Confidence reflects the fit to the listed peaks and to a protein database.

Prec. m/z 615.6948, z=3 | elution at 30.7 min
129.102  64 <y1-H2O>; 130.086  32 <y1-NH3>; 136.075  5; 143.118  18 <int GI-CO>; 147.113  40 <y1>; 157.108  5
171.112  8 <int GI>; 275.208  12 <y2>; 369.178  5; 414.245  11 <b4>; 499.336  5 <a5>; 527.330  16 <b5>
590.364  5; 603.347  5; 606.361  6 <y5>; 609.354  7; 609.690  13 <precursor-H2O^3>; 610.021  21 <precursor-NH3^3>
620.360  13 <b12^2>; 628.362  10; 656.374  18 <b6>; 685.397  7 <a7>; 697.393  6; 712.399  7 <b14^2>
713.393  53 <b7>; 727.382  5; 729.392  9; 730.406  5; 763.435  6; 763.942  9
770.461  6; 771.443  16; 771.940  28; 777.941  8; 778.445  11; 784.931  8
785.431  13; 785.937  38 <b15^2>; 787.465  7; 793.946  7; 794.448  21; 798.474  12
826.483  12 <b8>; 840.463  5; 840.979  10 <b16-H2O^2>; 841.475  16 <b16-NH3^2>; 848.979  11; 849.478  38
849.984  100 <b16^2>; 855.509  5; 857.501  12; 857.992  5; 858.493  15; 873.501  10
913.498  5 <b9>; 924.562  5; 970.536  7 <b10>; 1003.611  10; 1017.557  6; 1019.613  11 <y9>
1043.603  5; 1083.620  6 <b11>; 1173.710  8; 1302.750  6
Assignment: RGVTLEGISGLRP(ox)AFKK
Confidence: 0.70
Not ruled out: other (prob. 0.30)

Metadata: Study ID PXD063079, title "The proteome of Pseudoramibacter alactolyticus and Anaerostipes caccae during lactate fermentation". Organisms in this study: Anaerostipes caccae and Pseudoramibacter alactolyticus. Experimental condition: material: cells; time: mid-exponential phase. Digestion: trypsin. Precursors were fragmented using HCD; instrument: Q Exactive.